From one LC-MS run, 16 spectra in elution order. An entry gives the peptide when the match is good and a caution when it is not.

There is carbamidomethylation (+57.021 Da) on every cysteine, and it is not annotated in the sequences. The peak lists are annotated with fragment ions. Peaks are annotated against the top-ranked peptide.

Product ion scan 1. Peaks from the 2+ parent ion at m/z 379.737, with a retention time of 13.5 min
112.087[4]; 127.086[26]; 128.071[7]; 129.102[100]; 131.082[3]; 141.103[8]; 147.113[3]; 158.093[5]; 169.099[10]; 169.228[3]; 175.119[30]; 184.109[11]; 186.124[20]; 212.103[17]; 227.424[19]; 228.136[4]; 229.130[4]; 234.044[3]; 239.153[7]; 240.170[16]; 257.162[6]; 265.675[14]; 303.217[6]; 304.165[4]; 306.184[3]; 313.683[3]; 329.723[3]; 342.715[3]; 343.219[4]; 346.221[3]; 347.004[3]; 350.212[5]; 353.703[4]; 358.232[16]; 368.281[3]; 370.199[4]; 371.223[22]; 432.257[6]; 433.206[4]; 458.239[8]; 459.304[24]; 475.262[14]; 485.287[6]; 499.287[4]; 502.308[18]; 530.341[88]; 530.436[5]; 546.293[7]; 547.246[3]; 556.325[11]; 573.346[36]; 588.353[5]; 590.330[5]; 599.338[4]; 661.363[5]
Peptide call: no confident match

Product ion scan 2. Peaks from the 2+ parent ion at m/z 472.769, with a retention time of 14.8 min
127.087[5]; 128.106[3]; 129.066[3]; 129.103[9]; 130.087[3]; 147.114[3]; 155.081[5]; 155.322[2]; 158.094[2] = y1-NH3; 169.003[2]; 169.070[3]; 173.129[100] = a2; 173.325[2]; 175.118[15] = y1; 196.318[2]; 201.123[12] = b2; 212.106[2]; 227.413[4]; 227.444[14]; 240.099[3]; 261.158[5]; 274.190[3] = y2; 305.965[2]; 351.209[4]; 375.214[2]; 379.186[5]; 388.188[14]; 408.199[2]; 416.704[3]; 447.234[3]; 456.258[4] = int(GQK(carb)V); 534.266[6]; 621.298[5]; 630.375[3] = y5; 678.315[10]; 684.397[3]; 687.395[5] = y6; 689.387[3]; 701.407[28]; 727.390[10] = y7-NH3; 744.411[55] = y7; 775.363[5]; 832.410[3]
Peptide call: TVGGGQK(carb)VR
ID confidence: 0.90
Mods: carbamylation on K7 | Molecular formula: C38H69N15O13 | Calculated monoisotopic mass: 943.5199 Da | Residues the ladder does not order: T1-V2, G5-K7

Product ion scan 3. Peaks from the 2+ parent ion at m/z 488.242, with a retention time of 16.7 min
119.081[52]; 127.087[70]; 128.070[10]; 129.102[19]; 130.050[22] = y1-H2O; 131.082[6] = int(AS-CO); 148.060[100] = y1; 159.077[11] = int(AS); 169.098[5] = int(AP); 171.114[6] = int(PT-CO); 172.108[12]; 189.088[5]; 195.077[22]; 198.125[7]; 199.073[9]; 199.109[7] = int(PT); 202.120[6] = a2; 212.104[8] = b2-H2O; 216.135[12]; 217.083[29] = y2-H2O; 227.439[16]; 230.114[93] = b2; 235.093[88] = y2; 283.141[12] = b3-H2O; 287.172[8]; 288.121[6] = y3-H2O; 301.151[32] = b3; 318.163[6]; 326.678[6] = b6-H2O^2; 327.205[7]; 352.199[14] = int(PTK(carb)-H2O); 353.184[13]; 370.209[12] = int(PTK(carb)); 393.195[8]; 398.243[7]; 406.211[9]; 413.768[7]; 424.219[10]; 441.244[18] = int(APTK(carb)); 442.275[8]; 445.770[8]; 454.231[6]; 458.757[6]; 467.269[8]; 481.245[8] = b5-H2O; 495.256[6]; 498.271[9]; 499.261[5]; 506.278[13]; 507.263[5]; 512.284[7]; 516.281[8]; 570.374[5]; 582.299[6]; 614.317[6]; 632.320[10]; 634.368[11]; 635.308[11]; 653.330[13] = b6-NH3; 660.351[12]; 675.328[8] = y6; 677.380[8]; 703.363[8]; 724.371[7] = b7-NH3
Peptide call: TQAPTK(carb)ASE
ID confidence: 0.90
Mods: carbamylation on K6 | Molecular formula: C39H66N12O17 | Calculated monoisotopic mass: 974.4669 Da | Residues the ladder does not order: T1-Q2, P4-A7

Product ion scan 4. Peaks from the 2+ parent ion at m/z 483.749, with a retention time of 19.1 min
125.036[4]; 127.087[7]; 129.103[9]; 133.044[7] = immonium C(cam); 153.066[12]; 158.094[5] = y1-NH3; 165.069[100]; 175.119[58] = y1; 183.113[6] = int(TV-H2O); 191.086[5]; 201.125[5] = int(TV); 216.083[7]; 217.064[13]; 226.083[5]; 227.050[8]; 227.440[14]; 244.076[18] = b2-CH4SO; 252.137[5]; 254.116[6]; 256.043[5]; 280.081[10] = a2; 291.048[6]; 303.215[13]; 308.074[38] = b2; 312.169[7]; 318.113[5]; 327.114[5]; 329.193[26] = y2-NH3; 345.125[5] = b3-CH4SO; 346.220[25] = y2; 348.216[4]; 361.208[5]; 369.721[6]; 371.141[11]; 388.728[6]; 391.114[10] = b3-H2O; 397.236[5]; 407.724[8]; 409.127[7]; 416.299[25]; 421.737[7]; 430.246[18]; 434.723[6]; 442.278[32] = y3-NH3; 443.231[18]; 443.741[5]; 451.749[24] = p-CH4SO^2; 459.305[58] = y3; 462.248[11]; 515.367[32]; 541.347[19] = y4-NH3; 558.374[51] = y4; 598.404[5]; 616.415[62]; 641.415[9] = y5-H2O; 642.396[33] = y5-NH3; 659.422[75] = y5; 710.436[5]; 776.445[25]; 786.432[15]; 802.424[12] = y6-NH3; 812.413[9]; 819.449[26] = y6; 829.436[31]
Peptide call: M(ox)CTVIK(carb)R
ID confidence: 0.90
Mods: oxidation on M1 and carbamylation on K6 | Molecular formula: C38H71N13O12S2 | Calculated monoisotopic mass: 965.4787 Da | Residues the ladder does not order: none

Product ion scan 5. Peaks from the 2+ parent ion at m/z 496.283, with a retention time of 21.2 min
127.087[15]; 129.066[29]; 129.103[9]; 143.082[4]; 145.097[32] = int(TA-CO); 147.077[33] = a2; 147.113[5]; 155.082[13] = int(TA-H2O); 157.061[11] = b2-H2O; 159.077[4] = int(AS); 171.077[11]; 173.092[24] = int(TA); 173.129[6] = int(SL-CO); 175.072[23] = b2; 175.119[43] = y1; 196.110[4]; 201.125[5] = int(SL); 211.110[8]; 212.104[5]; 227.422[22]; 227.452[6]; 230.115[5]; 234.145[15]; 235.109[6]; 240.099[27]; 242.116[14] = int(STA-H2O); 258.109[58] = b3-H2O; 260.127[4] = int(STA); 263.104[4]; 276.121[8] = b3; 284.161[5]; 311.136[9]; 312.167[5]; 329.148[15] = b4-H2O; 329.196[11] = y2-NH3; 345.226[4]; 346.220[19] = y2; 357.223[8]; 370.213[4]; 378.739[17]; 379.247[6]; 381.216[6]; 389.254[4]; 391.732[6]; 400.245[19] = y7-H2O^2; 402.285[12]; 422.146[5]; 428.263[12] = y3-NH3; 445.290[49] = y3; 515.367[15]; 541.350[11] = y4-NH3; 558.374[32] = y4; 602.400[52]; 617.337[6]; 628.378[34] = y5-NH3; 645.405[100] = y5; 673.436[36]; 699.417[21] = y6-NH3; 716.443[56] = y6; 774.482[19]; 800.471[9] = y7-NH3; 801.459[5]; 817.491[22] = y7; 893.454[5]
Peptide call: SSTASLVK(carb)R
ID confidence: 0.90
Mods: carbamylation on K8 | Molecular formula: C40H74N14O15 | Calculated monoisotopic mass: 990.5458 Da | Residues the ladder does not order: none

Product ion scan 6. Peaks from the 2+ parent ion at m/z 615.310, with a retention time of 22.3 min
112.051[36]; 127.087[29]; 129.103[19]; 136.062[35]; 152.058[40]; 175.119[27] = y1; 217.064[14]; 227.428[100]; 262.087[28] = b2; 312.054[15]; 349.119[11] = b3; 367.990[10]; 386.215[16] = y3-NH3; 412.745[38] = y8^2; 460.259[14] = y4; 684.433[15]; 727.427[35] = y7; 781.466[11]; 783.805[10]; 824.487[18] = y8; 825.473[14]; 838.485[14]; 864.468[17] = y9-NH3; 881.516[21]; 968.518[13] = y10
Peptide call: M(ox)NSGPPGLGGK(carb)R
ID confidence: 0.85
Mods: oxidation on M1 and carbamylation on K11 | Molecular formula: C49H84N18O17S | Calculated monoisotopic mass: 1228.5983 Da | Residues the ladder does not order: M1-N2, P6-L8, G9-K11

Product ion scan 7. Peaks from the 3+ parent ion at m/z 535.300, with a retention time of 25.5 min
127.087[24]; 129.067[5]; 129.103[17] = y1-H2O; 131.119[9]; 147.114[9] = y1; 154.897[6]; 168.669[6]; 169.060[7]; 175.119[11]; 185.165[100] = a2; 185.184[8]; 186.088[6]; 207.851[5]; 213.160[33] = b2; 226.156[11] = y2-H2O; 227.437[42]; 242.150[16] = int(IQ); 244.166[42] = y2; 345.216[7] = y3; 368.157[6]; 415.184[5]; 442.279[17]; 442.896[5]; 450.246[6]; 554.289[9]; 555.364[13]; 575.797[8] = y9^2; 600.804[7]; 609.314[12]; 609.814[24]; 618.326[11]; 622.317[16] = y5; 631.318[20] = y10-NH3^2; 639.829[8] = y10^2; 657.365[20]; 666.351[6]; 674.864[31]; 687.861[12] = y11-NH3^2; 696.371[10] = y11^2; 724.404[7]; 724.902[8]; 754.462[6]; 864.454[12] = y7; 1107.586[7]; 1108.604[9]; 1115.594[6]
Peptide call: LVIQDK(carb)NKYNTPK
ID confidence: 0.75
Runners-up: LVIQDKNK(carb)YNTPK (0.05)
The doubt is over which residue is modified.

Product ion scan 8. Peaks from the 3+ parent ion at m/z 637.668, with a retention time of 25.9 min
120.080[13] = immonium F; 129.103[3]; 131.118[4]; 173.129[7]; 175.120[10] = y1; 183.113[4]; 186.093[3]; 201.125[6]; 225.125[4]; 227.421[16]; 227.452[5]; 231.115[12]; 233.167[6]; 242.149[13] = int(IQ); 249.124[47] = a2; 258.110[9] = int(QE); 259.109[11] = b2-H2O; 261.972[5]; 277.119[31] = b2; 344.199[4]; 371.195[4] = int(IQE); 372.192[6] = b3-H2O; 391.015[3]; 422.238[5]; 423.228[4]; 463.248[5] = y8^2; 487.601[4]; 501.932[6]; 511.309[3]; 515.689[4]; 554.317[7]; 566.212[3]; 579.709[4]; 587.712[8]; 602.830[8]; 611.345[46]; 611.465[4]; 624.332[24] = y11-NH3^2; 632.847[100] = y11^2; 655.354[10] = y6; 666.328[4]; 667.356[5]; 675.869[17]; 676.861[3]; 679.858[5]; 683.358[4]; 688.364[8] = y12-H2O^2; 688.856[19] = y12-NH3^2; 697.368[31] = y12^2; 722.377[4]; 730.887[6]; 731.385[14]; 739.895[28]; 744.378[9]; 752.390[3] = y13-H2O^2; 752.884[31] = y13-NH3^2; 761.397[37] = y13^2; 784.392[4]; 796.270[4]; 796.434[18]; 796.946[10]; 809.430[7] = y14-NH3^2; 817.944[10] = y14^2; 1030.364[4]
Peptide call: EFIQEPAK(carb)NRPGPQTR
ID confidence: 0.35

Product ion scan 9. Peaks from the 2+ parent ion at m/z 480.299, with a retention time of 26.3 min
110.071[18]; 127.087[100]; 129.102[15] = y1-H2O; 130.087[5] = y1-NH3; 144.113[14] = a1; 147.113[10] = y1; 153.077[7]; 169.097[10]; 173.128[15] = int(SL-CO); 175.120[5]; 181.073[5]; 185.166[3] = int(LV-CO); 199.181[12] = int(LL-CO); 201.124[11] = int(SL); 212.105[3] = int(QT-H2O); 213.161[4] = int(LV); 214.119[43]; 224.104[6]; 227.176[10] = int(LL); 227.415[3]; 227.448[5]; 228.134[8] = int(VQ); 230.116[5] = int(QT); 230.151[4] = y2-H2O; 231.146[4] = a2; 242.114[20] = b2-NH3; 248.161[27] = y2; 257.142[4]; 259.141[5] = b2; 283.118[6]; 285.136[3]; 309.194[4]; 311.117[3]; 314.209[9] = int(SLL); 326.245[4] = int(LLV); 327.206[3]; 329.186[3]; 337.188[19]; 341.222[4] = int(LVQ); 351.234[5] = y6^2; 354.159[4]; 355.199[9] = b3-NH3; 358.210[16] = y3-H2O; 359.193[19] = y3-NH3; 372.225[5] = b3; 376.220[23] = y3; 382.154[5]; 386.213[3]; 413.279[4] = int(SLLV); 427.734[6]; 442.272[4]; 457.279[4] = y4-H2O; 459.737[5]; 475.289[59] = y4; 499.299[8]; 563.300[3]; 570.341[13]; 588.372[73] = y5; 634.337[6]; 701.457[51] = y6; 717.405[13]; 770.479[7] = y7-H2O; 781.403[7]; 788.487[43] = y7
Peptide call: K(carb)SLLVQTK
ID confidence: 0.90
Mods: carbamylation on K1 | Molecular formula: C42H78N12O13 | Calculated monoisotopic mass: 958.5811 Da | Residues the ladder does not order: none

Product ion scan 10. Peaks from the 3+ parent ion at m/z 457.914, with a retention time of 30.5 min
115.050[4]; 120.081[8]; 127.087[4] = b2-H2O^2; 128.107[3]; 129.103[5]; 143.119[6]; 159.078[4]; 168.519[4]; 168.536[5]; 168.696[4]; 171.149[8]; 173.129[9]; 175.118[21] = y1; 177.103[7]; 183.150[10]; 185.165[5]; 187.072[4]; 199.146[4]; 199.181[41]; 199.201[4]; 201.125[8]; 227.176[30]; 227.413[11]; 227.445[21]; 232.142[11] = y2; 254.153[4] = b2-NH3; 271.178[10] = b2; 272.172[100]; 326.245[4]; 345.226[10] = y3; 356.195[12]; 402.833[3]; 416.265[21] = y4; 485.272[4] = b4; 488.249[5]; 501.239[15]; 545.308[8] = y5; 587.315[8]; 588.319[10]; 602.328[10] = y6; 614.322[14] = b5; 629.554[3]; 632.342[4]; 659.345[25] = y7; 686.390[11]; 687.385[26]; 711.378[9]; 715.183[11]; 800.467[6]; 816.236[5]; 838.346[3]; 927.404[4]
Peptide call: VK(carb)VDEVGGEALGR
ID confidence: 0.70
Runners-up: (carb)-VKVDEVGGEALGR (0.15)
The doubt is over which residue is modified.

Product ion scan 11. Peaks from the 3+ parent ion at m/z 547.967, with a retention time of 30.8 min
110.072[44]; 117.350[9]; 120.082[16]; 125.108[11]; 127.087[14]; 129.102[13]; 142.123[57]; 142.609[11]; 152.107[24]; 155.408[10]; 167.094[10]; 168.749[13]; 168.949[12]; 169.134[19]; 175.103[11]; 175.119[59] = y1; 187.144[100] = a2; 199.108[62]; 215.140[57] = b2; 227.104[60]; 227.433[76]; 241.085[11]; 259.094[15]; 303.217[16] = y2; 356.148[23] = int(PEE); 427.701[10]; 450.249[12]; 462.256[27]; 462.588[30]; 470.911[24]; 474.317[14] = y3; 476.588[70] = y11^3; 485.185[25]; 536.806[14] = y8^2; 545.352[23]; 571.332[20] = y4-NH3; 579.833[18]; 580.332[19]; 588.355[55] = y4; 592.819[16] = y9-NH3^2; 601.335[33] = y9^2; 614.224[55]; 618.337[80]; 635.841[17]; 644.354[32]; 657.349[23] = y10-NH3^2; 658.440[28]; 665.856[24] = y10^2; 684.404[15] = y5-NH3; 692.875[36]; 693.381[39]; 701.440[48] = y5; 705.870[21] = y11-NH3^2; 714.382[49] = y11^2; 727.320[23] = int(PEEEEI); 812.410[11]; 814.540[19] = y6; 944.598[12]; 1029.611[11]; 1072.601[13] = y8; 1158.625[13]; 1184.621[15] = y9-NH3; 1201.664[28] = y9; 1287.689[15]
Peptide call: LTPEEEEILNK(carb)KR
ID confidence: 0.85
Runners-up: LTPEEEEILNKK(carb)R (0.05)
The doubt is over which residue is modified.
Mods: carbamylation on K11 | Molecular formula: C70H120N20O25 | Calculated monoisotopic mass: 1640.8733 Da | Residues the ladder does not order: L1-T2

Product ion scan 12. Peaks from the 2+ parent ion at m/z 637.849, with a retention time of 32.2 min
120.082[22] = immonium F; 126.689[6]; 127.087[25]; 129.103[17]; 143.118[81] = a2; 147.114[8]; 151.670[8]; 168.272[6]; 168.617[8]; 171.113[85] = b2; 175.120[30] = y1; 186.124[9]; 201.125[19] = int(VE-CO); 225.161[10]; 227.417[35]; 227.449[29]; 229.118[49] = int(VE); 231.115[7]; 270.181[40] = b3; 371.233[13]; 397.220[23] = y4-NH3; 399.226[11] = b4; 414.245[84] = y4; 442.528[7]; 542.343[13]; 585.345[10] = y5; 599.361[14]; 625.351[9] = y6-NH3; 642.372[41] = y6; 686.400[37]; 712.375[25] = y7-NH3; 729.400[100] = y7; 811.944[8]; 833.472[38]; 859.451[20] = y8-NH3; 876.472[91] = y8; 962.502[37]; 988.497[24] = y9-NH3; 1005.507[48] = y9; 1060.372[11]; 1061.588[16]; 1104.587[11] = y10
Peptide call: GIVEFSGK(carb)PAAR
ID confidence: 0.90
Mods: carbamylation on K8 | Molecular formula: C56H91N17O17 | Calculated monoisotopic mass: 1273.6779 Da | Residues the ladder does not order: G1-I2, P9-A11

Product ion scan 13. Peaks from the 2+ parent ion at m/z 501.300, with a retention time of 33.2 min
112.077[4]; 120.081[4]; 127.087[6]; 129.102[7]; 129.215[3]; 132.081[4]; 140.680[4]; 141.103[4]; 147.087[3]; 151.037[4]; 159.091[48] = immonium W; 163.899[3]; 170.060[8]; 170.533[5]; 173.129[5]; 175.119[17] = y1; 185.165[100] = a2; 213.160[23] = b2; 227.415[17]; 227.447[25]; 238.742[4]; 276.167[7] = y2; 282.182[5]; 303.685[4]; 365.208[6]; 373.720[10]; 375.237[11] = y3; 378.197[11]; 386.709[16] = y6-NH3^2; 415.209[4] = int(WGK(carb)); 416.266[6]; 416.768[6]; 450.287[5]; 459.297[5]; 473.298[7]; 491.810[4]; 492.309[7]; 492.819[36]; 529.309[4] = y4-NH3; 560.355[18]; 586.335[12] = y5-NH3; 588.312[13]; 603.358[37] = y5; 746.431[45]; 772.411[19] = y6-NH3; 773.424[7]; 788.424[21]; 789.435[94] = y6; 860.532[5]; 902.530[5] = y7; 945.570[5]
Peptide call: VIWGK(carb)VTR
ID confidence: 0.90
Mods: carbamylation on K5 | Molecular formula: C46H76N14O11 | Calculated monoisotopic mass: 1000.5818 Da | Residues the ladder does not order: G4-K5

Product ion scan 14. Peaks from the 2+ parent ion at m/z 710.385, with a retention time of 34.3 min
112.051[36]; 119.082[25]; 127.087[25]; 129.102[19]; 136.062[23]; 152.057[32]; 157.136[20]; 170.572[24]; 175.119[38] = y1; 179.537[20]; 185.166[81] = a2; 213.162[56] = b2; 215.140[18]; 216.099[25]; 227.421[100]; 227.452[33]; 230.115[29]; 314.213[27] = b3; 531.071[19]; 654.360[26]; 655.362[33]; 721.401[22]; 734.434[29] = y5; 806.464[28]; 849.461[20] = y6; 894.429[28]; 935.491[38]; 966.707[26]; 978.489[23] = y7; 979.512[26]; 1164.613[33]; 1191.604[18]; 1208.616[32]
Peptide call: VLTQEDFQK(carb)IR
ID confidence: 0.85
Mods: carbamylation on K9 | Molecular formula: C62H102N18O20 | Calculated monoisotopic mass: 1418.7518 Da | Residues the ladder does not order: V1-L2, F7-I10

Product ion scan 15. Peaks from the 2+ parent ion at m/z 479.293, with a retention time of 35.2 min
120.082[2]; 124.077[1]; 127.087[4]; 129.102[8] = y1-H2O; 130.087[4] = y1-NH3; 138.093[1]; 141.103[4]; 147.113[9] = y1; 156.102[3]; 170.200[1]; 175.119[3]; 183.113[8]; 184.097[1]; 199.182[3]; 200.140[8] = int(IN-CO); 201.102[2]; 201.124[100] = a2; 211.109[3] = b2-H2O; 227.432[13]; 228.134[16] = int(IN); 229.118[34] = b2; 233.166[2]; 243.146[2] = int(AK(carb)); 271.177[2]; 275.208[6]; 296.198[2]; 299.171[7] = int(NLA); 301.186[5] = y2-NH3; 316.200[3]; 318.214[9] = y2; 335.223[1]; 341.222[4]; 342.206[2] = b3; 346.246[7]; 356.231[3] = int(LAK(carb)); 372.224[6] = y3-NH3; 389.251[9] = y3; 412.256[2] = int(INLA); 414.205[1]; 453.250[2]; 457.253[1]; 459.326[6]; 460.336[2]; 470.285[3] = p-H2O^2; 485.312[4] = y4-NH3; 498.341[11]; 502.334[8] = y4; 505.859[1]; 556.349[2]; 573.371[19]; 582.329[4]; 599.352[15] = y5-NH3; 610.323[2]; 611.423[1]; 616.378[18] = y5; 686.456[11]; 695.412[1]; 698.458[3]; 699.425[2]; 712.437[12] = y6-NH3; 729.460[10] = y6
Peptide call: DLINLAK(carb)K
ID confidence: 0.90
Mods: carbamylation on K7 | Molecular formula: C42H76N12O13 | Calculated monoisotopic mass: 956.5655 Da | Residues the ladder does not order: D1-L2

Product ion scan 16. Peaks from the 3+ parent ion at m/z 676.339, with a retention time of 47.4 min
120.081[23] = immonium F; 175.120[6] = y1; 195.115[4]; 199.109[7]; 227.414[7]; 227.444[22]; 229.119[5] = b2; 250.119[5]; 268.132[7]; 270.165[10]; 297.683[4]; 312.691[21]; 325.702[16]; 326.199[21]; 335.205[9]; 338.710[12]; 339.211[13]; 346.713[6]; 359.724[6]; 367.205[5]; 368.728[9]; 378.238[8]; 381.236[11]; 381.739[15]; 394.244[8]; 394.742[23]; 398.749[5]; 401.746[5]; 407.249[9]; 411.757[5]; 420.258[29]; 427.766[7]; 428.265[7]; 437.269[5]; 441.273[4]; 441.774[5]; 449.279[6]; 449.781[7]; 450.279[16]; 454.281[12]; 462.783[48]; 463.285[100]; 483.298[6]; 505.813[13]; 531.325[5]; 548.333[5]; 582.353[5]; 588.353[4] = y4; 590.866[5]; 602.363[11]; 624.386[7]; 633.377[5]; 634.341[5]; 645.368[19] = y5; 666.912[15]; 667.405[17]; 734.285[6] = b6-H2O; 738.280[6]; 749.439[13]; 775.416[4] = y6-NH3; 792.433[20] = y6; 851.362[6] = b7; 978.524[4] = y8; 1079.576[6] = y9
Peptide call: IDCFSEVPTSVFGEK(carb)LR
ID confidence: 0.40

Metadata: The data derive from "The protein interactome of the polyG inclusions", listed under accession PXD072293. The sample originates from Homo sapiens. Proteolysis: trypsin. Tandem mass spectra were obtained on timsTOF Pro by means of HCD fragmentation.